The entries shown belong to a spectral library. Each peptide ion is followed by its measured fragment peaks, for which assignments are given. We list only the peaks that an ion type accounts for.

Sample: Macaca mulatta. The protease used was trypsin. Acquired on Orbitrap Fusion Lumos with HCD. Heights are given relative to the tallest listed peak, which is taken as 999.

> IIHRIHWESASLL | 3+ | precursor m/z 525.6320
{132.102, 527} "y1"
{159.092, 70} "imm. W"
{173.129, 39} "int SL-CO"
{199.180, 105} "a2"
{201.122, 35} "int SL"
{227.175, 36} "b2"
{245.186, 98} "y2"
{364.234, 39} "b3"
{478.784, 86} "b7^2+"
{520.334, 53} "b4"
{543.305, 221} "b8^2+"
{577.814, 118} "b9-H2O^2+"
{586.822, 219} "b9^2+"
{613.334, 215} "b10-H2O^2+"
{622.340, 274} "b10^2+"
{633.422, 58} "b5"
{656.851, 999} "b11-H2O^2+"
{665.856, 459} "b11^2+"
{713.393, 86} "b12-H2O^2+"
{713.898, 100} "b12-H2O^2+ 13C"
{722.394, 47} "b12^2+"
{722.900, 49} "b12^2+ 13C"
{770.480, 288} "b6"
{956.563, 58} "b7"
{1312.702, 47} "b11-H2O"
P(correct): 99%